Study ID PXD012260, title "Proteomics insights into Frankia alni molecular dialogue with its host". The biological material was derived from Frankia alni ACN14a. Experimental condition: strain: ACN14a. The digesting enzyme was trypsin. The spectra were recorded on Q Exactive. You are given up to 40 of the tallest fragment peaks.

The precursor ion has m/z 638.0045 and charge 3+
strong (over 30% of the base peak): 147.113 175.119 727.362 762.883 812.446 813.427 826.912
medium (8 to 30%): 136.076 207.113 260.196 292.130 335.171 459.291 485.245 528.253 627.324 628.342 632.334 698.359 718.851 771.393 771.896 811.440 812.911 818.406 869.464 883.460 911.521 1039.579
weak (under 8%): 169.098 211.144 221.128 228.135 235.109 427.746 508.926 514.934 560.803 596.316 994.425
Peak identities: {"147.113": "y1", "260.196": "y2", "427.746": "b7^2+", "459.291": "y4", "560.803": "b9^2+", "596.316": "b10^2+", "632.334": "precursor-NH3^3+", "718.851": "b12-NH3^2+", "727.362": "b12^2+", "762.883": "b13^2+", "818.406": "b14-NH3^2+", "826.912": "b14^2+", "883.460": "b15^2+"}
Best match: RAELRVEHEAFDAQLK
Reliability: strong
Modified residues: none; Mass error: -2.4 ppm; Share of listed intensity explained: 45%; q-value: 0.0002; From protein: Serine--tRNA ligase (serS, Q0RNT4); Position in protein: 78-93; Species: Frankia alni; Measured neutral mass: 1910.992 Da; Stretches of unproven order: R1-E7, H8-E9, F11-D12